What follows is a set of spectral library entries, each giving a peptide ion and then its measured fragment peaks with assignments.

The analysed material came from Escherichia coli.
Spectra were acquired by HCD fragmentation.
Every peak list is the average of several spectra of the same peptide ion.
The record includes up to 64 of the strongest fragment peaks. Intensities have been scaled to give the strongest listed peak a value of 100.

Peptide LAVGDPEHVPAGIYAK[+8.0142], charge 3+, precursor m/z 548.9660
90.095/66, 91.054/13, 101.071/10,
102.055/9 (imm(E)), 110.071/100 (imm(H)), 119.049/7,
120.081/25, 129.102/23, 130.086/10,
136.075/85 (imm(Y)), 137.103/40, 137.116/57 (y1-H2O),
138.066/8, 141.102/11 (internal PA-CO), 143.117/32,
145.097/8, 147.112/9, 155.126/51 (y1),
157.133/96 (a2), 164.118/8, 169.097/17 (internal PA),
169.133/8 (internal VP-CO), 185.128/61 (b2), 187.144/17,
197.128/8 (internal VP), 199.107/12 (internal PE-CO), 201.123/10,
207.112/9, 208.153/8 (y2-H2O), 209.139/28 (y2-NH3),
226.118/42 (internal PAG), 226.163/39 (y2), 227.102/18 (internal PE),
237.134/21 (internal HV), 249.097/12 (internal EH-H2O), 267.108/16 (internal EH),
272.123/11 (internal VGD), 286.117/6, 295.103/7,
311.207/38, 336.165/7, 339.202/28 (internal PAGI),
346.150/9 (internal PEH-H2O), 364.160/54 (internal PEH), 389.226/45 (y3),
394.171/22, 435.234/11, 474.270/17,
502.265/16 (internal PAGIY), 508.214/9, 536.208/15,
543.217/8, 545.307/7, 559.332/11 (y5),
573.301/14 (internal PAGIYA), 607.282/16, 616.270/7,
630.368/7 (y6), 636.279/16, 688.340/7,
727.421/87 (y7), 734.345/20, 805.381/10,
826.489/14 (y8)
Reliability: very high

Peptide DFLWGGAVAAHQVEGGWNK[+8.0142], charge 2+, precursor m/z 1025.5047
90.095/48, 91.054/7, 101.071/16 (imm(Q)),
102.055/10 (imm(E)), 110.071/46 (imm(H)), 120.081/49 (imm(F)),
127.086/8, 129.102/26, 130.065/20,
132.081/15, 136.075/41, 137.103/13,
137.116/50 (y1-H2O), 141.102/15, 143.118/8,
147.112/8, 155.081/13, 155.127/17 (y1),
159.091/100 (imm(W)), 167.092/7, 169.097/12,
169.133/9, 173.092/9, 175.086/7,
175.119/18, 183.113/10, 183.149/9,
185.127/21, 186.087/11 (internal GGA), 187.144/7,
195.076/7, 197.128/13, 199.107/8,
201.123/12 (internal VE-CO), 209.103/8 (internal AH), 212.102/8,
213.087/8, 215.139/12, 226.118/7,
227.102/8, 229.118/11 (internal VE), 234.133/10,
235.107/98 (a2), 240.134/8, 243.133/8,
252.144/7 (y2-NH3), 263.102/81 (b2), 266.124/13 (internal HQ),
269.169/18 (y2), 272.159/7, 272.175/7,
282.180/7, 302.133/7, 337.162/7 (internal AHQ),
376.186/15 (b3), 408.198/9 (internal AAHQ), 564.287/7,
569.292/14 (y5), 692.346/11, 698.330/13 (y6),
797.402/11 (y7), 908.438/8 (y8-NH3), 1062.517/11 (y9),
1204.592/8 (y11)
Reliability: very high